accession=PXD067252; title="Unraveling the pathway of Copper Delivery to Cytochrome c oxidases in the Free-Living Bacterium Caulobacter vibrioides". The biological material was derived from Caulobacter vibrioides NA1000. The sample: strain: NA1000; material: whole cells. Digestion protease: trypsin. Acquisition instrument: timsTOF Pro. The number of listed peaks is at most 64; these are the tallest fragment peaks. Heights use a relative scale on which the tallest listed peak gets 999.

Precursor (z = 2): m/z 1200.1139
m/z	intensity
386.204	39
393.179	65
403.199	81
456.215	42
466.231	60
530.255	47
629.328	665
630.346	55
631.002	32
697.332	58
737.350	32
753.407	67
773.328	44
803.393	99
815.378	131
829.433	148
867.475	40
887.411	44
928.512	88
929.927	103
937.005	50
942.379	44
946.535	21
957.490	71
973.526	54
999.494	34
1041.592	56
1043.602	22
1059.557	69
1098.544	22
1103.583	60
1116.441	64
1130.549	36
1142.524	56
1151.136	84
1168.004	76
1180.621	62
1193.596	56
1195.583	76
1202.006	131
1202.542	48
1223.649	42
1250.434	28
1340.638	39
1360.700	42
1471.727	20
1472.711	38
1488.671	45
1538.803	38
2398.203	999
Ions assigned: 629.328 (y_5), 829.433 (y_7), 815.378 (b_8), 928.512 (y_8), 1041.592 (y_9), 1223.649 (y_11-NH3), 1340.638 (b_13-H2O), 999.494 (b_10), 1471.727 (b_14)
Peptide candidates:
* AGLETDDIALC(+57.02)QAIVSIPIDER (0.90)
Modified residues: carbamidomethylation on C11
Formula: C102H171N27O37S
Precursor error: +3.4 ppm
Bond coverage: 6 of 21
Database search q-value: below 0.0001
Observed mass: 2398.213 Da